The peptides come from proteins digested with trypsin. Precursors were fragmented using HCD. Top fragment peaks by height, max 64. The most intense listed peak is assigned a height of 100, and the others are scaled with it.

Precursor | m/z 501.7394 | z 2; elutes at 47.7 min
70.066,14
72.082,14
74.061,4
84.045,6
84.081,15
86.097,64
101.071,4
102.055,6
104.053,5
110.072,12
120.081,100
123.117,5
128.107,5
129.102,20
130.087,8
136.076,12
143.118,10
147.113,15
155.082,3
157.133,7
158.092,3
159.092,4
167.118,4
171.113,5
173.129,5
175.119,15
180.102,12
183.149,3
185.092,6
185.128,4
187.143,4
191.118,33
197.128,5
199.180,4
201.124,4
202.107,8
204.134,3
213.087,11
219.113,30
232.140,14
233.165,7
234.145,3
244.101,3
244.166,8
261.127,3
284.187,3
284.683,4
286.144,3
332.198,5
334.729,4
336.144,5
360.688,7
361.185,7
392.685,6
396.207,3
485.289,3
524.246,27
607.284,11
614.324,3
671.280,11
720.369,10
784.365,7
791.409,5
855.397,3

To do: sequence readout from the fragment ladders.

At charge 2+, a precursor m/z of 501.7394 gives a neutral mass of 1001.464 Da.

The y ladder begins at 19.018 (water plus a proton) and is read from the C-terminus:
y1 175.119: +156.101 = R
y2 232.140: +57.021 = G
y3 361.185: +129.045 = E
y4 524.246: +163.061 = Y
y5 671.280: +147.034 = M(+15.99)
y6 784.365: +113.085 = L/I
y7 855.397: +71.032 = A
The whole peptide (MH+) lies 147.07 above the last y ion, matching F

Take a proton (1.007) as the start and read the b series from the N-terminus:
b2 219.113: +218.106 = possibly A + F
b3 332.198: +113.085 = L/I

Result: FALM(+15.99)YEGR, 1001.464 Da (calculated). The steps do not tell L from I, so the letters chosen there are not shown by the ladders.

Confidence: near certain
Peaks accounted for: 84.05: E-18 immonium | 86.10: L/I immonium | 102.06: E immonium | 104.05: M immonium | 120.08: F immonium | 136.08: Y immonium | 157.13: internal-AL-28 | 158.09: y(1)-17 | 175.12: y(1) | 185.13: internal-AL | 191.12: a(2) | 219.11: b(2) | 232.14: y(2) | 261.13: internal-LM(+15.99) | 332.20: b(3) | 336.14: y(5)(2+) | 360.69: y(6)-64(2+) | 361.19: y(3) | 392.69: y(6)(2+) | 524.25: y(4) | 607.28: y(5)-64 | 671.28: y(5) | 720.37: y(6)-64 | 784.37: y(6) | 791.41: y(7)-64 | 855.40: y(7)